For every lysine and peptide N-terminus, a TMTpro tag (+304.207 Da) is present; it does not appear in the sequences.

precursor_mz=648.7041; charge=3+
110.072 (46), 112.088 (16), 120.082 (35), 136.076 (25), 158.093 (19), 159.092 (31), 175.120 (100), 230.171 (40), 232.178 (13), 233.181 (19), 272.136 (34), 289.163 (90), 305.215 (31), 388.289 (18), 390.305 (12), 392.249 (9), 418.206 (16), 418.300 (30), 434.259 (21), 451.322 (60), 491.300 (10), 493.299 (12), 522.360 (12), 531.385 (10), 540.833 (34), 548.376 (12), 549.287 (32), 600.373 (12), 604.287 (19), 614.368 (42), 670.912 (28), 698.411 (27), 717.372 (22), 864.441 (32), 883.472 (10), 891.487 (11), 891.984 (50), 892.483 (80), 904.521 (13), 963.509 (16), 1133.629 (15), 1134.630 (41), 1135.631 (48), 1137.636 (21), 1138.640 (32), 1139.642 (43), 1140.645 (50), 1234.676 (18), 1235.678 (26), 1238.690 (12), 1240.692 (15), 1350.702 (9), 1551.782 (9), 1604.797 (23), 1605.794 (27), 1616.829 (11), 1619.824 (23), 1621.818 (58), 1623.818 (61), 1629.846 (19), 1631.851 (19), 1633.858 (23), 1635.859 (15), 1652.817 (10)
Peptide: EDKVFLWENR 99%
Modifications: only the fixed ones | Elemental formula: C77[13C]14H140N18[15N]4O24 | Monoisotopic mass: 1943.0762 Da | Mass error: +7.3 ppm | Matched intensity: 37% | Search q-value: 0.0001 | Protein match: Phosphatidylinositol 4-phosphate 3-kinase C2 domain-containing subunit alpha (Pik3c2a, Q61194) | Residues: 890-899 | Protein's organism: Mus musculus | Stretches of unproven order: none
Peak assignments:
  112.088 immonium R-NH3
  120.082 immonium F
  158.093 y1-NH3+
  159.092 immonium W
  175.120 y1+
  272.136 y2-NH3+
  289.163 y2+
  305.215 whole tag
  418.206 y3+
  434.259 b1+
  491.300 b3++
  540.833 b4++
  549.287 b2+
  604.287 y4+
  614.368 b5++
  670.912 b6++
  698.411 y8++
  717.372 y5+
  864.441 y6+
  963.509 y7+

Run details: Derived from Mus musculus. Experimental condition: run type: fraction series; material: liver; fraction: 48. Digested with trypsin. MS2 spectra: HCD, acquired on Orbitrap Exploris 480.